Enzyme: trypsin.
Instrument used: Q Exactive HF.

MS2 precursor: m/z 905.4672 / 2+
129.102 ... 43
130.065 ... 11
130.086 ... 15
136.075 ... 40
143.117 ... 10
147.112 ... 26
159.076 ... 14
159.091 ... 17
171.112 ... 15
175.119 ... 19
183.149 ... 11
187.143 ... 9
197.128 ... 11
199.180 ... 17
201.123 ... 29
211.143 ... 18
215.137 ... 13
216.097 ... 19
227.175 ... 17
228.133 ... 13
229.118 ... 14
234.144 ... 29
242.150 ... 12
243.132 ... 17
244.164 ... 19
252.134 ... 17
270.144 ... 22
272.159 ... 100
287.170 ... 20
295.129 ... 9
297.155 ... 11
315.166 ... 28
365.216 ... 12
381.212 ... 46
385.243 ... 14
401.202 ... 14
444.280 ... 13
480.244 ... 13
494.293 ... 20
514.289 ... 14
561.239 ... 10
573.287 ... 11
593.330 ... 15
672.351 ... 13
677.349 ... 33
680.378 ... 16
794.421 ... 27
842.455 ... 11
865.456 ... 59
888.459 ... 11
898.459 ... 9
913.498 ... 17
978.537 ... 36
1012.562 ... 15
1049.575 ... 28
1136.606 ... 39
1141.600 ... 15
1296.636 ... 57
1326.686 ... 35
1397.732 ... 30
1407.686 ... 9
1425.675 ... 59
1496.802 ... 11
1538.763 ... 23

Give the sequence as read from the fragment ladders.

The precursor appears at m/z 905.4672 with charge 2+; its neutral mass is 1808.920 Da.

y series (read from the C-terminus; start 19.018, water plus a proton):
y1 147.112: +128.094 = K
y2 234.144: +87.032 = S
y3 381.212: +147.068 = F
y4 494.293: +113.081 = L/I
y5 680.378: +186.085 = W
y6 794.421: +114.043 = N
y7 865.456: +71.035 = A
y8 978.537: +113.081 = L/I
y9 1049.575: +71.038 = A
y10 1136.606: +87.031 = S
y11 1296.636: +160.030 = C(+57.02)
y12 1425.675: +129.039 = E
y13 1538.763: +113.088 = L/I
Gap from the last y ion to MH+: 271.16 = a stretch that the mass alone does not identify

With a proton (1.007) as the starting point, the b ladder from the N-terminus reads:
b2 159.076: +158.069 = maybe A + S, or G + T; order not shown
b3 272.159: +113.083 = L/I
b4 385.243: +113.084 = L/I
b5 514.289: +129.046 = E

Reading, N- to C-terminus: {158.069}LLEC[+57.0215]SALANWLFSK (unresolved stretches are given as masses). L = Leu or Ile.

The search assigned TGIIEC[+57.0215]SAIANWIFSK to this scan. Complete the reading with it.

158.069: TG, 158.069 by calculation
Peptide mass: 1808.913 Da (calculated).

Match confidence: 0.99
Peak annotations: y_1-H2O+ at 129.102, y_1-NH3+ at 130.086, GI-CO internal at 143.117, y_1+ at 147.112, b_2+ at 159.076, Imm-W at 159.091, GI internal at 171.112, II-CO internal at 199.180, IE-CO internal at 215.137, II internal at 227.175, y_2+ at 234.144, IE internal at 243.132, a_3+ at 244.164, b_3+ at 272.159, y_3+ at 381.212, b_4+ at 385.243, y_4+ at 494.293, b_5+ at 514.289, y_5+ at 680.378, y_6+ at 794.421, y_7+ at 865.456, y_8+ at 978.537, y_9+ at 1049.575, y_10+ at 1136.606, y_11+ at 1296.636, y_12+ at 1425.675, y_13+ at 1538.763